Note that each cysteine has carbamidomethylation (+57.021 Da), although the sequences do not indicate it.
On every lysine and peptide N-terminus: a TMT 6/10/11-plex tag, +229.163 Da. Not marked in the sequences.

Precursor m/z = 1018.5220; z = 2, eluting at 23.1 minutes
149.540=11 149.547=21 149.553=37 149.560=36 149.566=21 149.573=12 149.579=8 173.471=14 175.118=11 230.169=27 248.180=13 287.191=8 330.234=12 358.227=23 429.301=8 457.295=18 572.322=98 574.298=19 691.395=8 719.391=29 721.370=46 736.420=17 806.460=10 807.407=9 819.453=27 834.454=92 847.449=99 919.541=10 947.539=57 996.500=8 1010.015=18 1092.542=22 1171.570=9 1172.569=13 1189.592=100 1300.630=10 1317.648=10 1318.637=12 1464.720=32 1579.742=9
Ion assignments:
mz,ion
175.12,y1 +R
807.41,y8
1092.54,y11 +PST
1189.59,y12 +P
1317.65,y13 +Q
1464.72,y14 +F
1579.74,y15 +D
287.19,b1 +G
358.23,b2 +A
457.30,b3 +V
572.32,b4 +D
719.39,b5 +F
847.45,b6 +Q
1172.57,y12-NH3
1300.63,y13-NH3
330.23,a2
429.30,a3
691.40,a5
819.45,a6
1010.02,p-NH3^2+
230.17,whole tag
Match: GAVDFQPPSTGLGNYAGR (prob. 0.99)
Modifications: only the fixed ones
Chemical formula: C87[13C]4H139N24[15N]O28
Calculated mass: 2035.0326 Da
Share of listed intensity explained: 56%
Cleavages seen: 9 of 17
Species: Chaetomium thermophilum
Neutral mass: 2035.029 Da
Order not fixed by the main ion series: P8-T10, G11-G17

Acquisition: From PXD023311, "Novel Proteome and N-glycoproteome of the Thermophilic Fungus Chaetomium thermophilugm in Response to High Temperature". The sample originates from Thermochaetoides thermophila. Recorded for this sample: strain: CGMCC 3.17990; material: mycelium; medium: CCM medium; time: 3 days growth; temperature: 30, 50 and 55 °C mixed in one TMT set; fraction: 10. Peptides were generated by digestion with trypsin. Note that the data were acquired on Q Exactive Plus with HCD fragmentation.